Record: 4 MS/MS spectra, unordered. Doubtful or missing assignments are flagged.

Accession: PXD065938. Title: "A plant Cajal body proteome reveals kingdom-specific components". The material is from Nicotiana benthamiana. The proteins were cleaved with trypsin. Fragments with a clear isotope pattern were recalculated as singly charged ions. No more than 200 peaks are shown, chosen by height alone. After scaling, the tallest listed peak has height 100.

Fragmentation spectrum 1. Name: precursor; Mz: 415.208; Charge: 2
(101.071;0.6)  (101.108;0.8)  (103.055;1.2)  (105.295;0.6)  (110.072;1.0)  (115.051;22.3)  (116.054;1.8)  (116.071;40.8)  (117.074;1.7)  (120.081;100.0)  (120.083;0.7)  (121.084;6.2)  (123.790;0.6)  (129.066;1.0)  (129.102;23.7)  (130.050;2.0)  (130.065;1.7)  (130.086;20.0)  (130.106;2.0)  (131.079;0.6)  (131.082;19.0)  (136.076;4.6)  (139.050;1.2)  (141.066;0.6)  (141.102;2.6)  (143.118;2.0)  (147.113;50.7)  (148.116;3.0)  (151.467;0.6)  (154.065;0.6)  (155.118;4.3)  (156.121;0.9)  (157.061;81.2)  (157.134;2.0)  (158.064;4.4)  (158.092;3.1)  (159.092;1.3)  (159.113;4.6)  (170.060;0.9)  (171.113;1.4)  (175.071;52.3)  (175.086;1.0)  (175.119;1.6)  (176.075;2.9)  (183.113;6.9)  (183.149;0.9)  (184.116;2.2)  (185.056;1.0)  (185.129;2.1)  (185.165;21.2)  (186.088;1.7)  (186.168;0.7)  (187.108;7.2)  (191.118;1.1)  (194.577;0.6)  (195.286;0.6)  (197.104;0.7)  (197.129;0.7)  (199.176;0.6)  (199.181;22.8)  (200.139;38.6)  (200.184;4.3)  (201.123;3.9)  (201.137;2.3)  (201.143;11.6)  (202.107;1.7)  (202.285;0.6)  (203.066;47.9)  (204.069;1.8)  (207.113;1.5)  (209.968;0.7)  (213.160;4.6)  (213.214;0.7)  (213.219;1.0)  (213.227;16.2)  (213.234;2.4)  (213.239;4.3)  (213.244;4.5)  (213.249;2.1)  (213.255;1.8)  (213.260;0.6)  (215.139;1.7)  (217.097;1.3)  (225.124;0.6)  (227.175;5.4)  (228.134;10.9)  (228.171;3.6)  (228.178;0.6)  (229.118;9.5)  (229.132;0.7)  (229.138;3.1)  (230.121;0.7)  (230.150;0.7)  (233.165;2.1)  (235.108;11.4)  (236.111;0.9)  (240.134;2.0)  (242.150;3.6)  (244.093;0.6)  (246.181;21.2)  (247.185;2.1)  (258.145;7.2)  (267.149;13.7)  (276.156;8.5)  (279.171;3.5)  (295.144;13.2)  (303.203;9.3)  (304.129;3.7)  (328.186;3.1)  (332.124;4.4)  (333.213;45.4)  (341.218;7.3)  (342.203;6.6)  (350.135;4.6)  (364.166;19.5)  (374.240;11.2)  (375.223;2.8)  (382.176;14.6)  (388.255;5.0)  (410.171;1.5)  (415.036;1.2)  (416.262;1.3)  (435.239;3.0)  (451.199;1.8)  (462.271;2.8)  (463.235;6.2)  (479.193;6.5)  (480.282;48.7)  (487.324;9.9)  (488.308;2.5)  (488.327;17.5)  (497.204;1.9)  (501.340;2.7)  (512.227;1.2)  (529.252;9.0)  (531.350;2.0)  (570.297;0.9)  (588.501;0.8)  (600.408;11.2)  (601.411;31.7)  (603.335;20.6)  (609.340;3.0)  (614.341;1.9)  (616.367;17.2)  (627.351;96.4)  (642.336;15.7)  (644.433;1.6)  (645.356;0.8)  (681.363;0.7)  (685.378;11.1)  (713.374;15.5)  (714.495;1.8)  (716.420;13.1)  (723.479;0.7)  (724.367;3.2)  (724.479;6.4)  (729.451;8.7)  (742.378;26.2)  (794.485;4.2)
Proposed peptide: SDFFSVK [high]
Theoretical neutral mass: 828.4018 Da; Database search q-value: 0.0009; Order taken from the database: none
Marked peaks: imm(F) (120.081), y5 (627.351), a2 (175.071), y1 (147.113), y4 (480.282), b2 (203.066), y3 (333.213), y6 (742.378), y1-H2O (129.102), y2 (246.181), y1-NH3 (130.086), internal FFS-H2O (364.166), internal FFS (382.176), internal FF-CO (267.149), internal FF (295.144), internal FS (235.108), internal SV (187.108), b4-H2O (479.193), imm(F) iso1 (121.084), b3 (350.135), internal SV-CO (159.113), b3-H2O (332.124), y2-H2O (228.171), y6-H2O (724.367), y5-H2O (609.340), y1 iso1 (148.116), a2 iso1 (176.075), y4-H2O (462.271), y2 iso1 (247.185), b4 (497.204), b2 iso1 (204.069), internal FS-CO (207.113), internal DFF (410.171), internal FS-H2O (217.097), b2-H2O (185.056), internal FS iso1 (236.111), imm(K) (101.108)

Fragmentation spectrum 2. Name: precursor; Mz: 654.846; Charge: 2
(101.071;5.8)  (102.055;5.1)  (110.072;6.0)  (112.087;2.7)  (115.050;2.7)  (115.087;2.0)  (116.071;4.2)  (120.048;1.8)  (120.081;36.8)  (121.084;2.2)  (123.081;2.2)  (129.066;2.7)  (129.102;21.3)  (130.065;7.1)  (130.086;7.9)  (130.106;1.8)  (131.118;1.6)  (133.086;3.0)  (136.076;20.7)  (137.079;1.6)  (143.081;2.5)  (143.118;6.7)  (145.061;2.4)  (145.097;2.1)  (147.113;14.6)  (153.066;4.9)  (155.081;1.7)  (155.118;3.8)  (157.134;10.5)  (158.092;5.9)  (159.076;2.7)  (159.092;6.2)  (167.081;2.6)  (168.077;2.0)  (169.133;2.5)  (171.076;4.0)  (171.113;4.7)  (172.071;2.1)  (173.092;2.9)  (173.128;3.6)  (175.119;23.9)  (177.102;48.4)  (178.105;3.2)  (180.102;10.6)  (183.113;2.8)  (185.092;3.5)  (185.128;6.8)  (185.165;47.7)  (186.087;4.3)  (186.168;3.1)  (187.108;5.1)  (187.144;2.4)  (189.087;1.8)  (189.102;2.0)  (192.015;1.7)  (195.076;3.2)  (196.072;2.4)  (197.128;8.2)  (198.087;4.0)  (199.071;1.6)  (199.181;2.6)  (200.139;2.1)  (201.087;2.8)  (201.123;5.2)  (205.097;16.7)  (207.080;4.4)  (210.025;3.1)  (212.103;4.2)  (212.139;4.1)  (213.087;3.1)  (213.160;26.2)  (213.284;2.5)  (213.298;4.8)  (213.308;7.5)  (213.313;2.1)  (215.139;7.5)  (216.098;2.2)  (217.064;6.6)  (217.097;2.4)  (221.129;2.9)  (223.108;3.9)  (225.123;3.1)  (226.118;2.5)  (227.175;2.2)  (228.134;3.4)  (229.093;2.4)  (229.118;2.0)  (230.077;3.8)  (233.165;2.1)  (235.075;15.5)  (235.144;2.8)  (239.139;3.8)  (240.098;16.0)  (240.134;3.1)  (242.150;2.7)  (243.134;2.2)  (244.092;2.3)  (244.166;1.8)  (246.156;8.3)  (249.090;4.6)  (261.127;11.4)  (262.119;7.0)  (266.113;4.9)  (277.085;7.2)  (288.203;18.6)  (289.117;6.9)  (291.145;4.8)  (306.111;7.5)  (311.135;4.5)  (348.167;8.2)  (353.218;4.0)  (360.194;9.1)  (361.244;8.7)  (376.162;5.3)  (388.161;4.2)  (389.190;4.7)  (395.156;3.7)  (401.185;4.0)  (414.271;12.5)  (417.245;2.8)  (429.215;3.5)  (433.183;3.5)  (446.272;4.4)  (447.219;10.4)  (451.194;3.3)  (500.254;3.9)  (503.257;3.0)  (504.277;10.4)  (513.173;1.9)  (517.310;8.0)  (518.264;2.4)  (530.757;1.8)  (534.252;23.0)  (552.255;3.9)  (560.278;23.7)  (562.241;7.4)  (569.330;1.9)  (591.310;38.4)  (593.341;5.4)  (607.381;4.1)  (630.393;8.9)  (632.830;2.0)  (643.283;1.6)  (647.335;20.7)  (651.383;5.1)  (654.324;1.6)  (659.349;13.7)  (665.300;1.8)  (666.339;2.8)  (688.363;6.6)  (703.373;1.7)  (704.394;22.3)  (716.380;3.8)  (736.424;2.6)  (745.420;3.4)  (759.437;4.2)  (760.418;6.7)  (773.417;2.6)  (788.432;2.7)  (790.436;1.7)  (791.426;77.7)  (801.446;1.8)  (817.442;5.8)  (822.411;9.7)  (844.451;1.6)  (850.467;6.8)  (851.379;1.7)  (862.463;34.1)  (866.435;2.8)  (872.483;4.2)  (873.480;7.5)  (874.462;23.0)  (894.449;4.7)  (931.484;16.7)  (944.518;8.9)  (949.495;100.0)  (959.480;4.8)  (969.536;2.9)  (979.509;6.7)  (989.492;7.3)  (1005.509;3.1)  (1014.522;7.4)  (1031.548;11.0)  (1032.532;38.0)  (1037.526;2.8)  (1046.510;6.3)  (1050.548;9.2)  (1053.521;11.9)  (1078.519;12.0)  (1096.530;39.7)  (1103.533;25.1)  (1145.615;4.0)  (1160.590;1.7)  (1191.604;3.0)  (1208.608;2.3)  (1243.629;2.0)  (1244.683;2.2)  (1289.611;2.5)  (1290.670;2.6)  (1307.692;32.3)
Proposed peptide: VLM[Oxidation]SASLSSELR [medium]
Marked peaks: y9 (949.495), y7 (791.426), a2 (185.165), y10 (1096.530), y5 (591.310), y10-CH4SO (1032.532), y8 (862.463), b2 (213.160), y1 (175.119), y6 (704.394), y2 (288.203), y9-H2O (931.484), y10-H2O (1078.519), y4 (504.277), b3 (360.194), internal M[Oxidation]SA (306.111), y1-NH3 (158.092), imm(E) (102.055), y11-CH4SO (1145.615), b5-H2O (500.254), b4-H2O (429.215), a2 iso1 (186.168), y11-H2O (1191.604), y3 (417.245), imm(R-NH3) (112.087), y7-H2O (773.417), b5 (518.264), y8-H2O (844.451)

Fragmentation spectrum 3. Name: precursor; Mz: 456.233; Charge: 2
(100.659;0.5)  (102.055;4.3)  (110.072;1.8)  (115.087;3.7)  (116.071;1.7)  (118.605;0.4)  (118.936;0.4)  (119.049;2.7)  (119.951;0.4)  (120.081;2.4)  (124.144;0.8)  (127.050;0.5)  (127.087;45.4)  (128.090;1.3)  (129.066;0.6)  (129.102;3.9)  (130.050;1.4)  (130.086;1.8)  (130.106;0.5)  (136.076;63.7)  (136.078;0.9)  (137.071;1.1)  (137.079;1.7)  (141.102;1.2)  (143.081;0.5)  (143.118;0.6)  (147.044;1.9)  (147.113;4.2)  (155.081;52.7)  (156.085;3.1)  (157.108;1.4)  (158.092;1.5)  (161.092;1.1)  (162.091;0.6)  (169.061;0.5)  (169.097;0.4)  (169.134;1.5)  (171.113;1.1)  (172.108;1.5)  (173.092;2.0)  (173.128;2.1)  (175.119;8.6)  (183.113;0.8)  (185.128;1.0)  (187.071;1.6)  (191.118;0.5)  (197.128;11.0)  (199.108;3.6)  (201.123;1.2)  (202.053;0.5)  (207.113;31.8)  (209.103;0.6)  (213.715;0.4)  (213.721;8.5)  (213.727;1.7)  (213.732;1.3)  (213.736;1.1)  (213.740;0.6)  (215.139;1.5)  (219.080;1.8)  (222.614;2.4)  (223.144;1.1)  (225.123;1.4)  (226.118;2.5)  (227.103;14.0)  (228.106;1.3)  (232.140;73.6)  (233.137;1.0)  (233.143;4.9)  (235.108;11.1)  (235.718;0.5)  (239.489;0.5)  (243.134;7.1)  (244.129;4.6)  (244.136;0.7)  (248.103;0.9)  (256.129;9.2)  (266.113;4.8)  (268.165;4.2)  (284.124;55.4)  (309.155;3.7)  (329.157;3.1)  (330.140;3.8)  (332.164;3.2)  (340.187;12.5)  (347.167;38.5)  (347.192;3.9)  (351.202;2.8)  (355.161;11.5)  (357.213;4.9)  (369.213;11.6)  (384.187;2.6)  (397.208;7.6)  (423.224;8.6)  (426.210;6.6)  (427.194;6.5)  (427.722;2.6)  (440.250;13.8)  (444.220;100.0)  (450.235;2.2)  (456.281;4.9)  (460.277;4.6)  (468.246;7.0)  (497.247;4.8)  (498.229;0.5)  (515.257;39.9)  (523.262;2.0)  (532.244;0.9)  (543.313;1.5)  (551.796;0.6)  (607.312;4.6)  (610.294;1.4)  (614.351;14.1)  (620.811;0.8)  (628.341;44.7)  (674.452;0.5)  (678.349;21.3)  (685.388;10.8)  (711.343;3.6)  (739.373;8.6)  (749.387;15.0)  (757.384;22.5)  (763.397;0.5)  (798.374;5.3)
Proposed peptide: GPELAPN[Deamidated]GR [high]
Theoretical neutral mass: 910.4508 Da; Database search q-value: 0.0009; Order taken from the database: none
Marked peaks: y4 (444.220), y2 (232.140), b3 (284.124), b2 (155.081), a2 (127.087), y6 (628.341), y5 (515.257), y3 (347.167), y7 (757.384), internal PE (227.103), a5 (440.250), internal PEL (340.187), a4 (369.213), a3 (256.129), y1 (175.119), y7-H2O (739.373), b4 (397.208), internal EL (243.134), b5 (468.246), y4-H2O (426.210), y4-NH3 (427.194), y2 iso1 (233.143), b3-H2O (266.113), imm(E) (102.055), y3-NH3 (330.140), internal PE-CO (199.108), b2 iso1 (156.085), y3-H2O (329.157), y8²⁺ (427.722), y4²⁺ (222.614), b5-H2O (450.235), y1-NH3 (158.092), internal EL-CO (215.139), internal EL-H2O (225.123), y1-H2O (157.108), internal PE iso1 (228.106), a2 iso1 (128.090), internal AP-CO (141.102), b2-H2O (137.071), internal LA (185.128), internal EL iso1 (244.136), y5-NH3 (498.229), internal AP (169.097)

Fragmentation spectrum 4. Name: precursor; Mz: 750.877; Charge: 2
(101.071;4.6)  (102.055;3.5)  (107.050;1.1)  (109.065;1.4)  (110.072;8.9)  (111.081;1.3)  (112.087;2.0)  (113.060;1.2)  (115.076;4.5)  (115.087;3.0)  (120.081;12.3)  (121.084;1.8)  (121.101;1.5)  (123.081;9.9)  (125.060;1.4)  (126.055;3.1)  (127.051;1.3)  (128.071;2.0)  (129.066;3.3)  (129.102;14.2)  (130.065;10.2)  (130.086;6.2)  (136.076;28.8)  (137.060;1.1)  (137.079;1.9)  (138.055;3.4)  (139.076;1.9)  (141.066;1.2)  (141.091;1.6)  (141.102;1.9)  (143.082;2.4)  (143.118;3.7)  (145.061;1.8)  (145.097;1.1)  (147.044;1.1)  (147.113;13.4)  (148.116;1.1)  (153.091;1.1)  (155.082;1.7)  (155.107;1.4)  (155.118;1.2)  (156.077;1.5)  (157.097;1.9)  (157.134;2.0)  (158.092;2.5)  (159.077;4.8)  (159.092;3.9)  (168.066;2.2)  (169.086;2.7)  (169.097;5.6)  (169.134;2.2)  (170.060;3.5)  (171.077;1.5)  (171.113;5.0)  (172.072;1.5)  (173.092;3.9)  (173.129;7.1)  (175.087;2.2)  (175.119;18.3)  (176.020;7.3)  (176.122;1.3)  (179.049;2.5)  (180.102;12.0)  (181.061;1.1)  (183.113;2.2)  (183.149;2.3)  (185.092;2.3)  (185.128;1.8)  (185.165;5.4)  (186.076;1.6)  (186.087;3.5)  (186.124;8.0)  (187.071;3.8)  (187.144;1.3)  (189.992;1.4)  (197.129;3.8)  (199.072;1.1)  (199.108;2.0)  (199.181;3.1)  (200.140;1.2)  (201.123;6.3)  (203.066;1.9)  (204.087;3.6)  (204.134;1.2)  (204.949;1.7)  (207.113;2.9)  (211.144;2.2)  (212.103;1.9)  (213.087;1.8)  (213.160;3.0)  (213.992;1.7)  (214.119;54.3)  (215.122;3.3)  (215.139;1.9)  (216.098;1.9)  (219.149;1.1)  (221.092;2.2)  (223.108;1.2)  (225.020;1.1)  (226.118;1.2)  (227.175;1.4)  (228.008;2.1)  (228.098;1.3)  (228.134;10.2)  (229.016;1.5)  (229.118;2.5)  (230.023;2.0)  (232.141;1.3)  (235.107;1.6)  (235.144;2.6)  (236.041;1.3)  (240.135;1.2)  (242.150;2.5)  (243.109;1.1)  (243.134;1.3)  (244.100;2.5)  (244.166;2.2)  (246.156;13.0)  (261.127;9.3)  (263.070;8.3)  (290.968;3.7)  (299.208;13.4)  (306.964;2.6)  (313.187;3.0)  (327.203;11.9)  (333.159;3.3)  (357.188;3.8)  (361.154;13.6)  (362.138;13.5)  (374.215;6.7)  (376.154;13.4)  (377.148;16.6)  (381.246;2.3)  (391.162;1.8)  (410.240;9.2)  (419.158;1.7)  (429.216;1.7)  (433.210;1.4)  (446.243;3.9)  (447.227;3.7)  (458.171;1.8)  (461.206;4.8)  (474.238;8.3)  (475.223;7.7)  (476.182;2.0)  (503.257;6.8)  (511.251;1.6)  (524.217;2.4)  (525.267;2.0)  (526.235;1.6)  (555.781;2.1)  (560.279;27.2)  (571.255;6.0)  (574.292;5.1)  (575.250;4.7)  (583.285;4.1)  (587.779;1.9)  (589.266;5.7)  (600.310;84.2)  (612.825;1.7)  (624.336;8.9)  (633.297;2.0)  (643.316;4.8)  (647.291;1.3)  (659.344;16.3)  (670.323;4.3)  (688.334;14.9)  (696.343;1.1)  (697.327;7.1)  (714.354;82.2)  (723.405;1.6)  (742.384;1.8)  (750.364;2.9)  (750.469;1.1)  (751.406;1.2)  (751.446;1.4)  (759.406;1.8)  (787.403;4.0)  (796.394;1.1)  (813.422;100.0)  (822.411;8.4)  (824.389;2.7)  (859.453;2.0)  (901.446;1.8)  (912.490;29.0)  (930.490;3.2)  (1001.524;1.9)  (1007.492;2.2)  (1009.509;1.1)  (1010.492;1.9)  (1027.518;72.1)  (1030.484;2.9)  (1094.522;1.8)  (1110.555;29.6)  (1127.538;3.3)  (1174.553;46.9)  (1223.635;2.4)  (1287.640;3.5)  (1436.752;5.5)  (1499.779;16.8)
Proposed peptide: unassigned